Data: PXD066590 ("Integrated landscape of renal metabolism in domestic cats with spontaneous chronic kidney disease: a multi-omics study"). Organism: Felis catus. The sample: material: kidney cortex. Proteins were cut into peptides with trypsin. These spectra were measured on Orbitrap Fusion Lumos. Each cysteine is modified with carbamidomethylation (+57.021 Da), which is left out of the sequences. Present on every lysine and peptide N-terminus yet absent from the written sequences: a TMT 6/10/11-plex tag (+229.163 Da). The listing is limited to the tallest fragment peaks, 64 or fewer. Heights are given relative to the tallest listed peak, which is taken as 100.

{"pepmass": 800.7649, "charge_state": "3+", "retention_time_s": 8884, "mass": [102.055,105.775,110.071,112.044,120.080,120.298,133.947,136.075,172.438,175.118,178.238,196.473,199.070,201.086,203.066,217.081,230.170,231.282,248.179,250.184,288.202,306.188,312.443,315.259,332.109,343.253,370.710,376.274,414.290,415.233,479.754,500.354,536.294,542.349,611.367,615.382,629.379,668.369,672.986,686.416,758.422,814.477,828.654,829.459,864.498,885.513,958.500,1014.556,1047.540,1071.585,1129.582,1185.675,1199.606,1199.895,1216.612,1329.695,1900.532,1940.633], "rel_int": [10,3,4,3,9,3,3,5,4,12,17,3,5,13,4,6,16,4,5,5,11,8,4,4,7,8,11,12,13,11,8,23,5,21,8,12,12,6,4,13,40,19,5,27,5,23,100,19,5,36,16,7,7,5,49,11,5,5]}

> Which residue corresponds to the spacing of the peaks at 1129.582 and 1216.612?
A gap of 87.030 fits serine (S), residue mass 87.032.

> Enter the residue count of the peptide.
20 residues in total.

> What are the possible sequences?
1. IAQSEAELISDEAQADLVLR	almost certain, 99%

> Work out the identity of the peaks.
175.118: y1 | 288.202: y2 | 500.354: y4 | 615.382: y5 | 686.416: y6 | 814.477: y7 | 885.513: y8 | 1014.556: y9 | 1129.582: y10 | 1216.612: y11 | 1329.695: y12 | 343.253: b1 | 414.290: b2 | 542.349: b3 | 629.379: b4 | 758.422: b5 | 829.459: b6 | 958.500: b7 | 1071.585: b8 | 611.367: b4-H2O | 315.259: a1 | 199.070: internal-SE-H2O | 201.086: internal-EA | 203.066: internal-SD | 217.081: internal-SE | 332.109: internal-SDE | 102.055: Imm-E | 230.170: cleaved tag

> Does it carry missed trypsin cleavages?
None.

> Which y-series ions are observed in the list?
y1, y2, y4, y5, y6, y7, y8, y9, y10, y11 and y12.

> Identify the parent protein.
Unconventional myosin-VI (MYO6, A0ABI7XDY8), residues 1016 to 1035.